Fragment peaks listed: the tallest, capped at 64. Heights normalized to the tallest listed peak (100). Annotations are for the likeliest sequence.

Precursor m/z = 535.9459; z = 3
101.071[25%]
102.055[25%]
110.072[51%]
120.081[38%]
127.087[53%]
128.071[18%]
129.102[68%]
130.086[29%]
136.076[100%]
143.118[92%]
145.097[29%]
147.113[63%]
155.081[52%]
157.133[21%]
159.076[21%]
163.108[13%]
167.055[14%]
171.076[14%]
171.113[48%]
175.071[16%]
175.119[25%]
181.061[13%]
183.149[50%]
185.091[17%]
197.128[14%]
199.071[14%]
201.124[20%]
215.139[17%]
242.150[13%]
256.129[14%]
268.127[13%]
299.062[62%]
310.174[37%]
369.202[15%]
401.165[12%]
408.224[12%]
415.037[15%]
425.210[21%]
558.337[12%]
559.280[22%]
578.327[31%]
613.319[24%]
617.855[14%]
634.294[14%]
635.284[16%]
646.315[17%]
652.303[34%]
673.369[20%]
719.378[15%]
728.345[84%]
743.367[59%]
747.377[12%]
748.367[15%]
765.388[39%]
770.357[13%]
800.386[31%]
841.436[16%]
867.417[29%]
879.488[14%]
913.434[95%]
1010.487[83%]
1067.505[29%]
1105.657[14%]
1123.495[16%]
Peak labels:
136.076 Imm-Y
728.345 y6
129.102 y1-H2O
147.113 y1
110.072 Imm-H
765.388 b7
310.174 y2
652.303 b6
130.086 y1-NH3
101.071 a1
102.055 Imm-E
613.319 y5
841.436 y7
748.367 b7-NH3
634.294 b6-H2O
242.150 b2
747.377 b7-H2O
First choice: QLHESGIIDTTTYK, high
Monoisotopic mass: 1604.8046 Da
Explained intensity: 33%
Bonds covered: 7 of 13
Source protein: Epiplakin isoform X1 (eppk1, A0AC58HX54)
Location: 1193-1206
Organism: Danio rerio
Observed mass: 1604.816 Da

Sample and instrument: Sample species: Danio rerio. Experimental condition: material: larval heads. Peptides were generated by digestion with trypsin. Acquisition instrument: Q Exactive. Where isotope peaks gave a fragment's charge, it was converted to its singly charged m/z.